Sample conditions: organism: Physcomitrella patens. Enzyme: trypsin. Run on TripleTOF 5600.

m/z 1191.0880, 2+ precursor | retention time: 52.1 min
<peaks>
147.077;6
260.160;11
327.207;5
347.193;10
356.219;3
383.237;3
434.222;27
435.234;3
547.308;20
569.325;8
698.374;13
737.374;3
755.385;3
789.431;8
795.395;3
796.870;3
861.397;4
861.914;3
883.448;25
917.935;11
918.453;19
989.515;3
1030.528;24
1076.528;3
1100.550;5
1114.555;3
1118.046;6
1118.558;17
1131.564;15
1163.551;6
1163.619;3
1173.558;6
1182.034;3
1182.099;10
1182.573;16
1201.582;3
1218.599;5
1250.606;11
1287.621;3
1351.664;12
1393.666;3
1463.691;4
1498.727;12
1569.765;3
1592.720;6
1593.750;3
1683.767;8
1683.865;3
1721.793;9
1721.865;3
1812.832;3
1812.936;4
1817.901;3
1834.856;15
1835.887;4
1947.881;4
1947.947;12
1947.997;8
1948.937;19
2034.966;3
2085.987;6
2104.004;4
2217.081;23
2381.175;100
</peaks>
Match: VLNLEEGGAFTSSSAEEILSSLQ (0.99)
Elemental formula: C102H165N25O40; Calculated mass: 2380.1646 Da; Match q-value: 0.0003; Neutral mass: 2380.161 Da; Cleavage: one end was not made by the enzyme
What each peak is: 147.077 [y1], 260.160 [y2], 327.207 [b3], 347.193 [y3], 356.219 [EIL internal], 434.222 [y4], 547.308 [y5], 569.325 [b5], 698.374 [b6], 737.374 [b7-H2O], 755.385 [b7], 789.431 [y7], 795.395 [b8-NH3], 883.448 [b9], 989.515 [y9], 1030.528 [b10], 1076.528 [y10], 1114.555 [b11-NH3], 1131.564 [b11], 1182.099 [parent-H2O++], 1182.573 [parent-NH3++], 1201.582 [b12-NH3], 1218.599 [b12], 1250.606 [y12], 1287.621 [b13-H2O], 1351.664 [y13], 1463.691 [b15], 1498.727 [y14], 1569.765 [y15], 1592.720 [b16], 1721.793 [b17], 1812.832 [y18], 1834.856 [b18], 1947.947 [b19], 1948.937 [b19 M+1], 2034.966 [b20], 2104.004 [b21-H2O], 2217.081 [b22-H2O], 2381.175 [parent]